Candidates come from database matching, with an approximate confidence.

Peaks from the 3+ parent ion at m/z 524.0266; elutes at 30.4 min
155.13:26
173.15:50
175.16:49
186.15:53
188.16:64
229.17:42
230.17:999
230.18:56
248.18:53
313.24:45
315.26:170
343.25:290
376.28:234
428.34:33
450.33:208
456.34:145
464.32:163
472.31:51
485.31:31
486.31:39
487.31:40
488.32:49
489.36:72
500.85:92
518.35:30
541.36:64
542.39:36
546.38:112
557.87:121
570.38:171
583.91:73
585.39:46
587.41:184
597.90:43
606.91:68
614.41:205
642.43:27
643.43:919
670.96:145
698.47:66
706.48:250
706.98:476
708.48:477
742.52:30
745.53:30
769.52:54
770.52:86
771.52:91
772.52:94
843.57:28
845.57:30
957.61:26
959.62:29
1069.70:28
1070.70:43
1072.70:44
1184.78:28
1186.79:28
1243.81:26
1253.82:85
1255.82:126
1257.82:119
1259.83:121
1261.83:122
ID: [TMT6plex]-LLNK[TMT6plex]PGLK[TMT6plex] 50% or [TMT6plex]-ILNK[TMT6plex]PGLK[TMT6plex] 50%
The sequence fits with Ile and with Leu.
Measured neutral mass: 1569.058 Da
Assigned peaks under the best match:
230.17,intact tag
315.26,a1
343.25,b1
376.28,y1
428.34,a2
456.34,b2
464.32,b4++
489.36,y2
500.85,y5++
518.35,precursor-NH3+++
541.36,b6++
542.39,a3
546.38,y3
557.87,y6++
570.38,b3
585.39,LNK[TMT6plex] internal
597.90,b7++
614.41,y7++
643.43,y4

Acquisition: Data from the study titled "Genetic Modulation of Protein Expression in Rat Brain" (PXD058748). The analysed material came from Rattus norvegicus. Conditions of this sample: material: whole brain. Digestion protease: trypsin. Instrument = Orbitrap Fusion; fragmentation = HCD.